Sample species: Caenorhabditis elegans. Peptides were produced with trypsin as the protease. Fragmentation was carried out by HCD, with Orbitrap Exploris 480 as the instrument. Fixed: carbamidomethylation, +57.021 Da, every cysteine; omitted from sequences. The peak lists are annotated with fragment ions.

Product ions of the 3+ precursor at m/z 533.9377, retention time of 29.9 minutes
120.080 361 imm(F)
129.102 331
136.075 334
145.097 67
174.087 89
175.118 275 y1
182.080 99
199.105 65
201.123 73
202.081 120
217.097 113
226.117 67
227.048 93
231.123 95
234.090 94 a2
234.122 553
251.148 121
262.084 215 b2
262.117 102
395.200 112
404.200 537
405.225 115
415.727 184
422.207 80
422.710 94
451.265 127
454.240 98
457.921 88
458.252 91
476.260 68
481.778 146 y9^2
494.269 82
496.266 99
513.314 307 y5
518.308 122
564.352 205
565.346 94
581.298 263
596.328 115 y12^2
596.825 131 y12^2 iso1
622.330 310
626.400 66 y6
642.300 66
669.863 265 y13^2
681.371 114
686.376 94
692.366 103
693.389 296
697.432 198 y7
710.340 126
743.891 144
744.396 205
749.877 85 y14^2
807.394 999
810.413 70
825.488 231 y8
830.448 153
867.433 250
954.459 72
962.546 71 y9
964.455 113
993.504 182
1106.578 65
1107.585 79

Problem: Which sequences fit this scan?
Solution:
- TCFSAAHQALPAAVR (99%)

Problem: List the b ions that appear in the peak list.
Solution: b2.

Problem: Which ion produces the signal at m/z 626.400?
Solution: m/z 626.400: y6, the last 6 residues (LPAAVR), charge 1+.

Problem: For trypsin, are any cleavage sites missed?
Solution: No site was missed.